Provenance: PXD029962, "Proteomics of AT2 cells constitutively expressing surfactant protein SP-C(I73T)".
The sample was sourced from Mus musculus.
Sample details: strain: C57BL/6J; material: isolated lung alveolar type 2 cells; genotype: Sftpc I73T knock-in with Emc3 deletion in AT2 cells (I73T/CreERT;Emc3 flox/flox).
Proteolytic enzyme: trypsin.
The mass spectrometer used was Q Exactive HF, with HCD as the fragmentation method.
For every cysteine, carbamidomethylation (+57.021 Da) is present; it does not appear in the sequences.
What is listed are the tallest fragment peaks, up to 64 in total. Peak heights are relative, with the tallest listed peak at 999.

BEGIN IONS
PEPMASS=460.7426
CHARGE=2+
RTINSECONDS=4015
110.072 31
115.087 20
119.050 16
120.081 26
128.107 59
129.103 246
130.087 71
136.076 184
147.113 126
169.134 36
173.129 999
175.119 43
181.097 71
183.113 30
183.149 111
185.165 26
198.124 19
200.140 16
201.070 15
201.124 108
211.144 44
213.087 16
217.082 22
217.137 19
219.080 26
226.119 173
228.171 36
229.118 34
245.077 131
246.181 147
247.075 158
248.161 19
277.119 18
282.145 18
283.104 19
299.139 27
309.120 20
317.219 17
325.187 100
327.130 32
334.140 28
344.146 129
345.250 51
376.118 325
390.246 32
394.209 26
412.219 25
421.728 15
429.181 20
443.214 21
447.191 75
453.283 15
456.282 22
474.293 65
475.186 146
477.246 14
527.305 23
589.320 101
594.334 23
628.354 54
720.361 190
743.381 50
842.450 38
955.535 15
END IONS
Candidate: SLMDEVVK (very high)
PTMs: none | Molecular formula: C39H69N9O14S | Theoretical neutral mass: 919.4685 Da | Precursor mass error: +2.4 ppm | Protein match: Phosphoglycerate kinase 1 (Pgk1, P09411) | Protein's organism: Mus musculus | Measured neutral mass: 919.471 Da | Order not shown by the fragments: S1-L2
Assignments: {"y1": 147.113, "y2": 246.181, "y3": 345.250, "y4": 474.293, "y5": 589.320, "y6": 720.361, "b2": 201.124, "b4": 447.191, "y1-18": 129.103, "y1-17": 130.087, "y2-18": 228.171, "y4-18": 456.282, "b2-18": 183.113, "b4-18": 429.181, "a2": 173.129, "int. DE-28": 217.082, "int. MD-28": 219.080, "int. EV": 229.118, "int. DE": 245.077, "int. MD": 247.075, "int. DEV": 344.146, "int. MDE": 376.118, "int. DEVV": 443.214, "int. MDEV": 475.186}